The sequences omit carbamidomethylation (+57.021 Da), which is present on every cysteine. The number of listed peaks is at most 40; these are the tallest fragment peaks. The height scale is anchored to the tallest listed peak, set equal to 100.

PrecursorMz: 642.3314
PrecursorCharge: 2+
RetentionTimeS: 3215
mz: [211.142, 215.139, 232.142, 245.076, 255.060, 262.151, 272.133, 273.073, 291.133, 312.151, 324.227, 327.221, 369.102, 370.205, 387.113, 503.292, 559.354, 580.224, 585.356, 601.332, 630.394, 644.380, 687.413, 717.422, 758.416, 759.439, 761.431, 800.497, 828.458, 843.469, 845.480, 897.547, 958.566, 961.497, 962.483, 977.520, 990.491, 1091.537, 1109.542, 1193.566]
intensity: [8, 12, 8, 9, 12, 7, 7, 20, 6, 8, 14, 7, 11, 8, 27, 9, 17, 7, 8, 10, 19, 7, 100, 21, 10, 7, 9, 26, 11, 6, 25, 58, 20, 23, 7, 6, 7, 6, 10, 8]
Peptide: (+42.01)-DDNPIGATLIGR [75%]
Precursor neutral mass: 1282.648 Da
Interpreted peaks:
232.142 → y2
559.354 → y5
630.394 → y6
687.413 → y7
800.497 → y8
897.547 → y9
273.073 → b2
387.113 → b3
1109.542 → b11
255.060 → b2-H2O
369.102 → b3-H2O
580.224 → b5-NH3
1091.537 → b11-H2O
245.076 → a2
211.142 → int. PI
215.139 → int. TL

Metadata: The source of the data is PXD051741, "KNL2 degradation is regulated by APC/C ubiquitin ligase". The sample originates from Arabidopsis thaliana. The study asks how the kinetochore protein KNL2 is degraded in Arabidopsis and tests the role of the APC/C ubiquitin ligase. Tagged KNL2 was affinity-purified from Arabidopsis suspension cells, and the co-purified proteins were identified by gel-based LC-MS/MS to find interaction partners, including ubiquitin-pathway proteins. Protease for the digest: trypsin. The spectra were recorded on maXis.